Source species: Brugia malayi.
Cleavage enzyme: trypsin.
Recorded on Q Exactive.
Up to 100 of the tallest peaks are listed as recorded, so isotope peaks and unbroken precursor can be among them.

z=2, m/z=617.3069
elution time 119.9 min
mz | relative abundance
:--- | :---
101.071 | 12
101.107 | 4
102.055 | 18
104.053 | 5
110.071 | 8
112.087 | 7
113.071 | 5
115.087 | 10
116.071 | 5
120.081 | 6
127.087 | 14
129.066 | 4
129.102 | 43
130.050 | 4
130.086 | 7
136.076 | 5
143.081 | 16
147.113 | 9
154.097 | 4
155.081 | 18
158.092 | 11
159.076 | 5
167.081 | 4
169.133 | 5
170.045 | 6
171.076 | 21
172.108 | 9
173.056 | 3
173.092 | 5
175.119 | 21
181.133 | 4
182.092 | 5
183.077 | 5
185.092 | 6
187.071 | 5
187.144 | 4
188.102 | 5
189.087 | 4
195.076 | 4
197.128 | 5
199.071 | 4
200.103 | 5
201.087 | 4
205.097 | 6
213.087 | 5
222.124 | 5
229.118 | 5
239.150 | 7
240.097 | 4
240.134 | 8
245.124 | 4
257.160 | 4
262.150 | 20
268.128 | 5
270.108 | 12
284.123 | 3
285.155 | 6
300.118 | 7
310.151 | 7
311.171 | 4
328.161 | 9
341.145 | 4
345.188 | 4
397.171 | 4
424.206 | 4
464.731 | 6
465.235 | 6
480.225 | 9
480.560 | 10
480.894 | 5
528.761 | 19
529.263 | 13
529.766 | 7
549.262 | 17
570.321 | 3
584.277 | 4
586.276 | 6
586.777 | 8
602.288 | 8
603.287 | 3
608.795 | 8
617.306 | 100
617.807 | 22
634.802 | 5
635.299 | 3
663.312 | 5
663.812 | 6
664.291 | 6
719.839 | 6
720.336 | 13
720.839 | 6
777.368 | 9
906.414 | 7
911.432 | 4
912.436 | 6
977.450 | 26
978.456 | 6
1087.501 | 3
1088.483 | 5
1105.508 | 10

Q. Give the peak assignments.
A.
175.12	y1 +R
262.15	y2 +S
549.26	y5 +ASE
664.29	y6 +D
777.37	y7 +L
906.41	y8 +E
977.45	y9 +A
1105.51	y10 +Q
257.16	b2 +KQ
570.32	b5 +AEL
158.09	y1-17
245.12	y2-17
480.23	y9-18(2+)
1087.50	y10-18
1088.48	y10-17
239.15	b2-18
240.13	b2-17
311.17	b3-17
101.11	a1
608.80	precursor-17(2+)
617.31	precursor(2+)
101.07	Imm-Q
102.06	Imm-E
112.09	Imm-R-17
617.81	precursor(2+) 13C
978.46	y9 13C

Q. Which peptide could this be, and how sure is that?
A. KQAELDASESR (0.99)